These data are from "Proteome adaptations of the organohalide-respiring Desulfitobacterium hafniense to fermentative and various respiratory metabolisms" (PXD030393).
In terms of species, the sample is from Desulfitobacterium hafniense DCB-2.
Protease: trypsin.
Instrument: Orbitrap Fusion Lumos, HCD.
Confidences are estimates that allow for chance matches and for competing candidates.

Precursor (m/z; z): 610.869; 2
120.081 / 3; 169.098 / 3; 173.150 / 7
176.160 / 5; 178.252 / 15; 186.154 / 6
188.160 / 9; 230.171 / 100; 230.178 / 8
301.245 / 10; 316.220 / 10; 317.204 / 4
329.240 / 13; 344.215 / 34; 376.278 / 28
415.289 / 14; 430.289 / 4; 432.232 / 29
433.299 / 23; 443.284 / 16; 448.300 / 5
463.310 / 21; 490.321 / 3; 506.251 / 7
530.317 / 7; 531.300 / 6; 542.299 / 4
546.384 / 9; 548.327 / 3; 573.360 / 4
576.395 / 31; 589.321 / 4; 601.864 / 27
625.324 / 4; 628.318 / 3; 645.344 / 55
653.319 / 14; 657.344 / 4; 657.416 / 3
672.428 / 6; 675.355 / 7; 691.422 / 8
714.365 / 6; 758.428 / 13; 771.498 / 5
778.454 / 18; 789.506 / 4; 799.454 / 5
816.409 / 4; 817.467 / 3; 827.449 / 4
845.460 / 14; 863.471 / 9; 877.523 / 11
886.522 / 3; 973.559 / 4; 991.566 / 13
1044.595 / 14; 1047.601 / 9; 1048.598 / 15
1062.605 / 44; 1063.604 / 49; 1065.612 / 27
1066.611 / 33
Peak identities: 376.278: y(1) +K[+229.1629], 463.310: y(2) +S, 576.395: y(3) +I, 691.422: y(4) +D, 778.454: y(5) +S, 877.523: y(6) +V, 344.215: b(1) +[+229.1629]-N, 443.284: b(2) +V, 530.317: b(3) +S, 645.344: b(4) +D, 758.428: b(5) +I, 845.460: b(6) +S, 628.318: b(4)-NH3, 827.449: b(6)-H2O, 316.220: a(1), 415.289: a(2), 817.467: a(6), 601.864: precursor-H2O²⁺, 230.171: tag ion
Shortlist: {"[+229.1629]-NVSDISK[+229.1629]": "very high"}
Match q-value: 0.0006; Organism: Desulfitobacterium hafniense; Observed mass: 1219.723 Da; Residues whose order the peaks leave open: none